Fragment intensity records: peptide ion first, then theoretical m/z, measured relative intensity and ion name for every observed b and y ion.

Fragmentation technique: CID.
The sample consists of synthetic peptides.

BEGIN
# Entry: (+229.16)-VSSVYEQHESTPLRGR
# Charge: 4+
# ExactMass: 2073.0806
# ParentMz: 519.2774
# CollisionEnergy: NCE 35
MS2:
175.119, 14 (y1)
232.140, 2 (y2)
299.693, 7 (y5(2+))
305.838, 2 (y8(3+))
329.239, 3 (b1)
350.217, 4 (y6(2+))
351.525, 30 (y9(3+))
388.242, 57 (y3)
393.733, 22 (y7(2+))
394.211, 13 (y10(3+))
416.271, 7 (b2)
437.225, 9 (y11(3+))
458.254, 58 (y8(2+))
491.580, 38 (y12(3+))
501.326, 34 (y4)
503.303, 100 (b3)
524.602, 3 (y13(3+))
526.783, 26 (y9(2+))
553.613, 8 (y14(3+))
580.301, 11 (b8(2+))
582.624, 50 (y15(3+))
590.813, 57 (y10(2+))
598.378, 10 (y5)
602.371, 61 (b4)
614.990, 16 (b14(3+))
633.997, 34 (b15(3+))
644.822, 10 (b9(2+))
655.334, 47 (y11(2+))
688.338, 6 (b10(2+))
699.426, 12 (y6)
736.866, 32 (y12(2+))
738.862, 3 (b11(2+))
765.434, 25 (b5)
786.458, 4 (y7)
787.388, 4 (b12(2+))
829.916, 2 (y14(2+))
843.930, 1 (b13(2+))
873.432, 7 (y15(2+))
894.477, 18 (b6)
915.501, 1 (y8)
1022.536, 8 (b7)
END

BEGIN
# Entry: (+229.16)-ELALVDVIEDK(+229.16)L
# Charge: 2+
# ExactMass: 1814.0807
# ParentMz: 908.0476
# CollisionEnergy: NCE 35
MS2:
359.213, 21 (b1)
472.297, 26 (b2)
473.295, 6 (y6(2+))
489.360, 74 (y2)
543.334, 55 (b3)
604.387, 21 (y3)
656.418, 60 (b4)
672.403, 1 (y10(2+))
728.945, 4 (y11(2+))
733.429, 31 (y4)
755.486, 52 (b5)
842.500, 58 (b11(2+))
846.513, 39 (y5)
870.513, 100 (b6)
945.582, 65 (y6)
969.582, 34 (b7)
1060.609, 66 (y7)
1082.666, 20 (b8)
1159.677, 50 (y8)
1211.708, 14 (b9)
1272.761, 34 (y9)
1326.735, 57 (b10)
1343.798, 28 (y10)
1456.882, 12 (y11)
END

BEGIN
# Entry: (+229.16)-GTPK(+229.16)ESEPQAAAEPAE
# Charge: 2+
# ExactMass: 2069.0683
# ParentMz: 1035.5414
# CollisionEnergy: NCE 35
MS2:
316.150, 1 (y3)
706.893, 5 (b9(2+))
742.411, 13 (b10(2+))
777.930, 21 (b11(2+))
813.449, 26 (b12(2+))
842.550, 1 (b4)
877.970, 100 (b13(2+))
883.416, 4 (y9)
926.496, 4 (b14(2+))
962.015, 11 (b15(2+))
971.593, 6 (b5)
1058.625, 1 (b6)
1187.667, 10 (b7)
1412.779, 1 (b9)
1483.816, 1 (b10)
1554.853, 1 (b11)
1625.890, 2 (b12)
1754.932, 3 (b13)
END

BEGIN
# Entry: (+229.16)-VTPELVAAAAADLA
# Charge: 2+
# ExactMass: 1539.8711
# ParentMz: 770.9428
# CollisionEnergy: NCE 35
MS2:
329.239, 33 (b1)
656.382, 33 (b4)
673.352, 33 (y8)
868.534, 100 (b6)
939.571, 67 (b7)
1010.608, 100 (b8)
1081.646, 67 (b9)
1338.747, 33 (b12)
END

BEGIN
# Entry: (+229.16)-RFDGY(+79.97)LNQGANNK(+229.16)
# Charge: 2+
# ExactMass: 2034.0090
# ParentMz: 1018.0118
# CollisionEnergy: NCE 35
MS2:
376.276, 16 (y1)
386.271, 5 (b1)
490.319, 8 (y2)
533.340, 9 (b2)
588.276, 1 (b7(2+))
604.362, 6 (y3)
648.367, 100 (b3)
675.399, 4 (y4)
680.816, 1 (b9(2+))
705.388, 2 (b4)
716.335, 1 (b10(2+))
732.420, 9 (y5)
830.378, 1 (b12(2+))
860.479, 9 (y6)
948.418, 4 (b5)
974.522, 19 (y7)
1061.502, 5 (b6)
1087.606, 7 (y8)
1175.545, 9 (b7)
1303.603, 9 (b8)
1330.635, 1 (y9)
1360.625, 4 (b9)
1387.657, 87 (y10)
1431.662, 5 (b10)
1502.684, 8 (y11)
1545.705, 5 (b11)
1649.752, 4 (y12)
1659.748, 9 (b12)
END

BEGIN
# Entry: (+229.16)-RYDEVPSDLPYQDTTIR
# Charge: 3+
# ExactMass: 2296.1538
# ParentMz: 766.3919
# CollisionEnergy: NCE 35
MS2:
332.684, 16 (b3(2+))
389.251, 1 (y3)
397.206, 10 (b4(2+))
446.740, 6 (b5(2+))
490.298, 10 (y4)
495.266, 2 (b6(2+))
497.254, 9 (y8(2+))
538.782, 2 (b7(2+))
553.796, 1 (y9(2+))
596.296, 100 (b8(2+))
605.325, 4 (y5)
652.838, 18 (b9(2+))
664.362, 4 (b3)
701.364, 4 (b10(2+))
703.352, 6 (y12(2+))
733.384, 8 (y6)
782.896, 2 (b11(2+))
793.404, 4 (b4)
846.925, 3 (b12(2+))
892.473, 11 (b5)
896.447, 8 (y7)
904.439, 17 (b13(2+))
993.500, 40 (y8)
1005.486, 1 (b15(2+))
1062.028, 2 (b16(2+))
1106.584, 21 (y9)
1191.584, 6 (b8)
1221.611, 1 (y10)
1304.668, 6 (b9)
1308.643, 1 (y11)
1405.696, 4 (y12)
1633.807, 1 (y14)
END

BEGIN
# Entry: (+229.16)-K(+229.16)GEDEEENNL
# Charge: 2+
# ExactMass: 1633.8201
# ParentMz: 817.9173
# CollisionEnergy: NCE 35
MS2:
509.284, 6 (b5(2+))
573.806, 11 (b6(2+))
587.428, 4 (b1)
638.327, 18 (b7(2+))
644.450, 1 (b2)
695.349, 22 (b8(2+))
747.316, 1 (y6)
752.370, 100 (b9(2+))
773.492, 5 (b3)
888.519, 12 (b4)
1017.562, 2 (b5)
1146.604, 4 (b6)
1275.647, 3 (b7)
1389.690, 2 (b8)
END

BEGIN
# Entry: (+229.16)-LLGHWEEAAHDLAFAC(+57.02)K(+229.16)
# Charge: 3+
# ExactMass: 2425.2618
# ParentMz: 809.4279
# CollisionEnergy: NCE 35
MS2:
343.254, 5 (b1)
376.276, 16 (y1)
377.710, 2 (y4(2+))
418.753, 2 (b5(2+))
456.338, 4 (b2)
469.770, 6 (y6(2+))
483.274, 7 (b6(2+))
513.360, 4 (b3)
536.306, 22 (y2)
547.795, 12 (b7(2+))
583.314, 25 (b8(2+))
595.813, 10 (y8(2+))
607.344, 34 (y3)
618.832, 12 (b9(2+))
631.332, 10 (y9(2+))
650.419, 11 (b4)
687.362, 16 (b10(2+))
731.372, 5 (y11(2+))
744.875, 100 (b11(2+))
754.412, 48 (y4)
795.893, 6 (y12(2+))
801.417, 16 (b12(2+))
825.449, 36 (y5)
836.936, 66 (b13(2+))
888.932, 5 (y13(2+))
910.470, 26 (b14(2+))
938.533, 18 (y6)
945.989, 22 (b15(2+))
957.462, 2 (y14(2+))
965.541, 6 (b6)
985.973, 4 (y15(2+))
1026.004, 9 (b16(2+))
1042.515, 7 (y16(2+))
1053.560, 23 (y7)
1094.583, 7 (b7)
1165.620, 8 (b8)
1190.619, 7 (y8)
1236.657, 18 (b9)
1261.656, 4 (y9)
1332.693, 2 (y10)
1461.736, 4 (y11)
END

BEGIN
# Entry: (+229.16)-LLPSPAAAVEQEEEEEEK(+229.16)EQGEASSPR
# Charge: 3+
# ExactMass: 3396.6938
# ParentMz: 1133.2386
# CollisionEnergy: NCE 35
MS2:
343.254, 5 (b1)
456.338, 13 (b2)
517.273, 5 (y5)
640.423, 3 (b4)
659.352, 5 (y10(2+))
703.337, 3 (y7)
723.873, 3 (y11(2+))
788.394, 4 (y12(2+))
808.513, 2 (b6)
831.396, 5 (y8)
852.916, 4 (y13(2+))
879.550, 1 (b7)
917.437, 3 (y14(2+))
950.587, 3 (b8)
960.438, 3 (y9)
981.958, 3 (y15(2+))
1046.479, 2 (y16(2+))
1049.656, 3 (b9)
1110.509, 4 (y17(2+))
1175.030, 3 (y18(2+))
1178.698, 3 (b10)
1219.639, 4 (b18(2+))
1224.564, 3 (y19(2+))
1260.083, 4 (y20(2+))
1284.160, 7 (b19(2+))
1295.601, 4 (y21(2+))
1306.757, 1 (b11)
1317.696, 3 (y10)
1348.189, 5 (b20(2+))
1376.700, 1 (b21(2+))
1379.646, 14 (y23(2+))
1423.162, 3 (y24(2+))
1435.799, 2 (b12)
1441.221, 11 (b22(2+))
1446.739, 2 (y11)
1471.689, 100 (y25(2+))
1476.740, 2 (b23(2+))
1520.256, 4 (b24(2+))
1528.231, 21 (y26(2+))
1563.772, 2 (b25(2+))
1564.842, 3 (b13)
1575.781, 2 (y12)
1612.298, 4 (b26(2+))
1693.885, 2 (b14)
1704.824, 2 (y13)
1822.927, 1 (b15)
1833.866, 1 (y14)
1951.970, 1 (b16)
END